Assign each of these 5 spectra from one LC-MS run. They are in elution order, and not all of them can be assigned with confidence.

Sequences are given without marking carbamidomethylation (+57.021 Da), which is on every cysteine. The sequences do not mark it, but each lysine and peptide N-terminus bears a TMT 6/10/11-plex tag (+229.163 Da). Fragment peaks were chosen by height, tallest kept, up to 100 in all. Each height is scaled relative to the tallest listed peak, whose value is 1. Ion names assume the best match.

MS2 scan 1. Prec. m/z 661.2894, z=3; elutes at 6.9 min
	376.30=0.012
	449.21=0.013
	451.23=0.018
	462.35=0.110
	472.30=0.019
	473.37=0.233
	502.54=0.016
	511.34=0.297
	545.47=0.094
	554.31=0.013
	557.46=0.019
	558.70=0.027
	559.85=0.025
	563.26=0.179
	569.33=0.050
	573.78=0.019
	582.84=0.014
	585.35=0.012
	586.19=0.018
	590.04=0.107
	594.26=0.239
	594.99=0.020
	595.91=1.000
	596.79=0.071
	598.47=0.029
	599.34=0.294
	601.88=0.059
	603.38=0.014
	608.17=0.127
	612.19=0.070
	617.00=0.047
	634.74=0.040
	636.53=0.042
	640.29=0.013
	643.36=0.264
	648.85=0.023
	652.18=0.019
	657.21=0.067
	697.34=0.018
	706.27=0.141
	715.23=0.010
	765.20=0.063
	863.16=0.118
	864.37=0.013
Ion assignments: 473.37 -> y_2 +PK; 511.34 -> y_6^2+; 643.36 -> y_8^2+ +PS[Phospho]; 608.17 -> b_8^2+; 462.35 -> y_6-H3PO4^2+; 558.70 -> b_8-H3PO4^2+; 706.27 -> b_10-H3PO4^2+ or y_10-H3PO4^2+
Top candidate: NEGS[Phospho]PS[Phospho]PRQS[Phospho]PK
Confidence in the match: 80%
Other candidates: something unlisted (prob. 20%)
Neutral mass: 1980.846 Da

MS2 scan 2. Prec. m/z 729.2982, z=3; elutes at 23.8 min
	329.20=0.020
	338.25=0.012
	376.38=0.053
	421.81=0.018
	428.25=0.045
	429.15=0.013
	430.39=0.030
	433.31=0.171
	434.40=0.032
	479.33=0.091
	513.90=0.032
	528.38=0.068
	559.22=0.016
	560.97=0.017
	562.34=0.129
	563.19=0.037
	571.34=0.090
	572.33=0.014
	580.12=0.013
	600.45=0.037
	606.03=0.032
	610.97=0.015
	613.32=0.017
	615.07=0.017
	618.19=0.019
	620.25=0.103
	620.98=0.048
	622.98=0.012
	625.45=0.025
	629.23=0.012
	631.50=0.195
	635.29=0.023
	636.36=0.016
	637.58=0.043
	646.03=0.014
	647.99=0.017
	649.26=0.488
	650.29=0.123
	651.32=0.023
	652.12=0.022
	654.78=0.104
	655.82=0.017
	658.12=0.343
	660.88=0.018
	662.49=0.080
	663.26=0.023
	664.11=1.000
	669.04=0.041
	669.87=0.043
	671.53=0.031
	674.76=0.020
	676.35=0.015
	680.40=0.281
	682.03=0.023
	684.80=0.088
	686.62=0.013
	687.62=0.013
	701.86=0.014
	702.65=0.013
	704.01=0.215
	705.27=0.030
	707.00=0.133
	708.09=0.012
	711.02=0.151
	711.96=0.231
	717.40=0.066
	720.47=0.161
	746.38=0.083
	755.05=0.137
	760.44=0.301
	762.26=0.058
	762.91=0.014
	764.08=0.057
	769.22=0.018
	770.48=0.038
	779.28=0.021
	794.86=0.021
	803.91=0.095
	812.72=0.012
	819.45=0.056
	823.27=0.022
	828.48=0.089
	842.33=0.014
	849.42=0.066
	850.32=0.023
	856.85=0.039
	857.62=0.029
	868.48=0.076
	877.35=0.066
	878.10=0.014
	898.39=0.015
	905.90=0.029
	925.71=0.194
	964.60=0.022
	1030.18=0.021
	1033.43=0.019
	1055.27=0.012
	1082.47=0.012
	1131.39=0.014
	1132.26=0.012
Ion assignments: 376.38 -> y_1 +K; 433.31 -> y_2 +G; 562.34 -> y_3 +E; 649.26 -> y_4 +S; 849.42 -> y_6 +SI; 964.60 -> y_7 +D; 819.45 -> y_12^2+; 877.35 -> b_12^2+; 905.90 -> b_13^2+ +G; 631.50 -> y_4-H2O; 658.12 -> y_10-H3PO4^2+; 770.48 -> y_12-H3PO4^2+; 479.33 -> b_6-H3PO4^2+; 620.25 -> b_8-H3PO4^2+; 664.11 -> b_9-H3PO4^2+; 704.01 -> b_9-H2O^2+; 720.47 -> b_10-H3PO4^2+; 760.44 -> b_10-H2O^2+; 764.08 -> b_11-H3PO4^2+; 803.91 -> b_11-H2O^2+; 828.48 -> b_12-H3PO4^2+; 856.85 -> b_13-H3PO4^2+; 434.40 -> y_2 isotope; 563.19 -> y_3 isotope; 650.29 -> y_4 isotope; 850.32 -> y_6 isotope
Top candidate: RYS[Phospho]GS[Phospho]DS[Phospho]DSISEGK
Confidence in the match: 70%
Other candidates: RYS[Phospho]GS[Phospho]DSDS[Phospho]ISEGK (prob. 10%); RY[Phospho]S[Phospho]GSDS[Phospho]DSISEGK (prob. 5%); RY[Phospho]SGS[Phospho]DS[Phospho]DSISEGK (prob. 5%)
The site of the modification is ambiguous.
Neutral mass: 2184.873 Da

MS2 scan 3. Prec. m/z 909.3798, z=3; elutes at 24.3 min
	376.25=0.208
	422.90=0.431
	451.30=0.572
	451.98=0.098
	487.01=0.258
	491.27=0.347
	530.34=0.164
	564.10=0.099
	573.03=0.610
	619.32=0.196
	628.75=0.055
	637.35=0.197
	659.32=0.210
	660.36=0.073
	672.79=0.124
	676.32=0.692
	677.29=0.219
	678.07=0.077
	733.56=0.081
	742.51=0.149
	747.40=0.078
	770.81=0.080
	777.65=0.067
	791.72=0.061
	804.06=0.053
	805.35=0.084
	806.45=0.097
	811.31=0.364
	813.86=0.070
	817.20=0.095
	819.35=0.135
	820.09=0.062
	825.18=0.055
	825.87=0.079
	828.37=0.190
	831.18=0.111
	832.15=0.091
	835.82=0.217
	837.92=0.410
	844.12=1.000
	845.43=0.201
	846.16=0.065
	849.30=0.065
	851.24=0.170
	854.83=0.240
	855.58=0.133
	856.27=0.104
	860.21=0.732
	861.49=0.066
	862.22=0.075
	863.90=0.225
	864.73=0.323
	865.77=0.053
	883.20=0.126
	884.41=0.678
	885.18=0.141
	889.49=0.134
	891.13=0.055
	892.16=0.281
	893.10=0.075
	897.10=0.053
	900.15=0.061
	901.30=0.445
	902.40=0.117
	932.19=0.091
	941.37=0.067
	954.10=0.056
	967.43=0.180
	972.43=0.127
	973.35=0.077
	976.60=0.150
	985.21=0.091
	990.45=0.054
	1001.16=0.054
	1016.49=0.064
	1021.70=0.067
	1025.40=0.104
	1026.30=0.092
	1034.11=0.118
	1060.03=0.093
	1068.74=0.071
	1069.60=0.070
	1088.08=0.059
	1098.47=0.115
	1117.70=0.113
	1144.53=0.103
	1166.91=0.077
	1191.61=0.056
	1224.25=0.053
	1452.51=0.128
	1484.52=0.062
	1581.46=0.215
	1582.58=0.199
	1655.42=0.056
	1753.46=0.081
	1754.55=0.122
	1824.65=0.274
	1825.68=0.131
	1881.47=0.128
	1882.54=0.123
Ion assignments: 376.25 -> y_1 +K; 491.27 -> y_2 +D; 619.32 -> y_3 +Q; 676.32 -> y_4 +G; 747.40 -> y_5 +A; 422.90 -> y_6^2+ +P; 901.30 -> y_7 +G; 451.30 -> y_7^2+; 972.43 -> y_8 +A; 487.01 -> y_8^2+; 1144.53 -> y_10 +GD; 573.03 -> y_10^2+; 637.35 -> y_11^2+ +E; 672.79 -> y_12^2+ +A; 813.86 -> y_14^2+ +S[Phospho]D; 864.73 -> y_15^2+ +T; 1034.11 -> y_18^2+ +GDS[Phospho]; 1098.47 -> y_19^2+ +E; 1191.61 -> y_21^2+ +SV; 530.34 -> b_3 +NSV; 659.32 -> b_4 +E; 1452.51 -> b_11; 1581.46 -> b_12 +E; 791.72 -> b_12^2+; 1753.46 -> b_14 +GD; 1824.65 -> b_15 +A; 1881.47 -> b_16 +G; 884.41 -> y_7-NH3; 742.51 -> b_12-H3PO4^2+; 770.81 -> b_13-H3PO4^2+; 828.37 -> b_14-H3PO4^2+; 863.90 -> b_15-H3PO4^2+; 892.16 -> b_16-H3PO4^2+; 976.60 -> b_18-H3PO4^2+; 1016.49 -> b_18-H2O^2+; 1068.74 -> b_20-H3PO4^2+; 660.36 -> b_4 isotope; 677.29 -> y_4 isotope; 902.40 -> y_7 isotope; 973.35 -> y_8 isotope; 1582.58 -> b_12 isotope; 1825.68 -> b_15 isotope; 1882.54 -> b_16 isotope
Top candidate: NSVEGDS[Phospho]TS[Phospho]DAEGDAGPAGQDK via the M+1 peak
Confidence in the match: 60%
Other candidates: NSVEGDST[Phospho]S[Phospho]DAEGDAGPAGQDK via the M+1 peak (prob. 20%); NSVEGDS[Phospho]T[Phospho]SDAEGDAGPAGQDK via the M+1 peak (prob. 15%)
The site of the modification is ambiguous.
Neutral mass: 2725.118 Da (M+1 peak)

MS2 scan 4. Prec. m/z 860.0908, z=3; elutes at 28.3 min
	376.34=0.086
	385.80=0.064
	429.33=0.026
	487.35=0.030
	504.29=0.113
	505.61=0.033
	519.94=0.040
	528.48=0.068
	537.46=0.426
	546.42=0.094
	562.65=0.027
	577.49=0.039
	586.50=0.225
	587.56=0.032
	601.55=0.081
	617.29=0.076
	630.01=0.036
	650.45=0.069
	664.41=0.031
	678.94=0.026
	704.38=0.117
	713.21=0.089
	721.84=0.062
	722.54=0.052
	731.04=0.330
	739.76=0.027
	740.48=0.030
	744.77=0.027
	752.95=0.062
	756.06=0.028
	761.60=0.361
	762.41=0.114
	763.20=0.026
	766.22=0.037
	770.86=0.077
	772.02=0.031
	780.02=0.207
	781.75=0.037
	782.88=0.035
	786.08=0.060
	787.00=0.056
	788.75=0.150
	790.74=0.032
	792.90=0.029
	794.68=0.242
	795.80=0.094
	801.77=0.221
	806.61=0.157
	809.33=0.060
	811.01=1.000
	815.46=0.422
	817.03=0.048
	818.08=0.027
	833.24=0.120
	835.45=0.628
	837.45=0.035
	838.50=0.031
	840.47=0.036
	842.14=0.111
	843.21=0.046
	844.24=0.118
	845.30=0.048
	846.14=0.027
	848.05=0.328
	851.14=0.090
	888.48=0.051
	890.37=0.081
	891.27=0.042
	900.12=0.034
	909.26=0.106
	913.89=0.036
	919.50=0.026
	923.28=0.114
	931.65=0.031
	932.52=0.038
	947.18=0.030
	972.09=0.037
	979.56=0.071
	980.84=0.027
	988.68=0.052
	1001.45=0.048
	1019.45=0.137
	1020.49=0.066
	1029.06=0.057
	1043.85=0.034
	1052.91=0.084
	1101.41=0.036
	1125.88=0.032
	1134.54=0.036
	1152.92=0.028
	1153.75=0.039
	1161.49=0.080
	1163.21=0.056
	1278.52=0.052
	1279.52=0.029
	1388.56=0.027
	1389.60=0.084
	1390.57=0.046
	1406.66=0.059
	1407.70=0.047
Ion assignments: 376.34 -> y_1 +K; 504.29 -> y_2 +Q; 617.29 -> y_3 +L; 704.38 -> y_4 +S; 890.37 -> y_6 +EG; 1019.45 -> y_7 +E; 1134.54 -> y_8 +D; 1278.52 -> y_10 +GS; 1406.66 -> y_11 +Q; 586.50 -> b_6^2+; 780.02 -> b_10^2+; 844.24 -> b_11^2+ +E; 909.26 -> b_12^2+ +E; 1389.60 -> y_11-NH3; 385.80 -> b_3-H3PO4^2+; 429.33 -> b_4-H3PO4^2+; 537.46 -> b_6-H3PO4^2+; 601.55 -> b_7-H3PO4^2+; 630.01 -> b_8-H3PO4^2+; 713.21 -> b_9-H2O^2+; 731.04 -> b_10-H3PO4^2+; 835.45 -> b_11-H2O^2+; 888.48 -> b_13-H3PO4^2+; 988.68 -> b_15-H3PO4^2+; 1052.91 -> b_16-H3PO4^2+; 840.47 -> a_3; 761.60 -> y_12^2+ or y_5; 891.27 -> y_6 isotope; 1020.49 -> y_7 isotope; 1279.52 -> y_10 isotope; 1390.57 -> y_11-NH3 isotope; 1407.70 -> y_11 isotope
Top candidate: KNS[Phospho]STDQGSDEEGSLQK via the M+1 peak
Confidence in the match: 75%
Other candidates: KNSS[Phospho]TDQGSDEEGSLQK via the M+1 peak (prob. 20%)
The site of the modification is ambiguous.
Neutral mass: 2577.251 Da (M+1 peak)

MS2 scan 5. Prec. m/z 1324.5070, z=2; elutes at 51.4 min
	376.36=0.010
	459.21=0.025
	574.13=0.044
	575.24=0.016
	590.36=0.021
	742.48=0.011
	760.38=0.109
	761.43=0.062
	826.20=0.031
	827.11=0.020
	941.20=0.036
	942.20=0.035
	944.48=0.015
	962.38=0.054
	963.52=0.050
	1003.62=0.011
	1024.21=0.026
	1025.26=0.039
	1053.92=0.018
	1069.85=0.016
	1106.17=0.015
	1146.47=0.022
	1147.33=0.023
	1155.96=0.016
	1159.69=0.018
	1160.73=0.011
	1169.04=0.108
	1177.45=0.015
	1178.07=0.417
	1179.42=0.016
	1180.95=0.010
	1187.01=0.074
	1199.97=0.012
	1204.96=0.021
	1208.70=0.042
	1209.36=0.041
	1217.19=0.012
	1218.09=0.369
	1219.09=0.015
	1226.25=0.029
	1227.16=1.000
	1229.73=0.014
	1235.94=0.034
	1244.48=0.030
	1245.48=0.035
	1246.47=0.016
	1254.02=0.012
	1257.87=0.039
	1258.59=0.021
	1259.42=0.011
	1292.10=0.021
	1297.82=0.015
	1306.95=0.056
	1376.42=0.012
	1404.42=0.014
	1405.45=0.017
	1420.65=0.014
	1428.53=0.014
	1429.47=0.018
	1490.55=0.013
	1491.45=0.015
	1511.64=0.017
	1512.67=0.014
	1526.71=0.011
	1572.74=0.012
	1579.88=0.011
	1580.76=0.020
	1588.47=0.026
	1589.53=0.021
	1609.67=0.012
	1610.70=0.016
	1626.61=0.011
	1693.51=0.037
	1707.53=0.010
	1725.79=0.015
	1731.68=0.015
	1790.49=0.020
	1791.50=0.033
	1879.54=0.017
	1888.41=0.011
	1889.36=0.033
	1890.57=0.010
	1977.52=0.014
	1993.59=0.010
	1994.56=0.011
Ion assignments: 590.36 -> y_3 +TLK; 760.38 -> y_5 +GL; 962.38 -> y_7 +SD; 1244.48 -> y_9 +S[Phospho]D; 459.21 -> b_3 +GGD; 574.13 -> b_4 +D; 826.20 -> b_6 +HD; 941.20 -> b_7 +D; 1888.41 -> b_14; 1146.47 -> y_9-H3PO4; 1428.53 -> y_11-H3PO4; 1024.21 -> b_8-H3PO4; 1588.47 -> b_12-H3PO4; 1790.49 -> b_14-H3PO4; 575.24 -> b_4 isotope; 761.43 -> y_5 isotope; 827.11 -> b_6 isotope; 1589.53 -> b_12-H3PO4 isotope
Top candidate: GGDDHDDT[Phospho]S[Phospho]DS[Phospho]DSDGLTLK
Confidence in the match: 85%
Other candidates: GGDDHDDT[Phospho]S[Phospho]DSDS[Phospho]DGLTLK (prob. 10%)
The site of the modification is ambiguous.
Monoisotopic mass: 2647.0019 Da
Matched intensity: 16%
Neutral mass: 2646.999 Da

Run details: Organism of origin: Homo sapiens. Nuclear/cytosolic fractionation; LysC/trypsin digestion, TMT labelling and pooling, Fe-NTA phosphopeptide enrichment, high-pH reversed-phase fractionation (6 fractions); nanoLC on Accucore150 C18, Orbitrap Fusion Lumos, SPS-MS3 TMT. Sample details: strain: HEK293T; material: cells; extract: phosphopeptide enrichment (Fe-NTA); fraction: 2. The proteins had been digested by trypsin. Instrument: Orbitrap Fusion Lumos (fragmentation by CID). Fragments were measured at unit resolution, so match them within 0.5 m/z.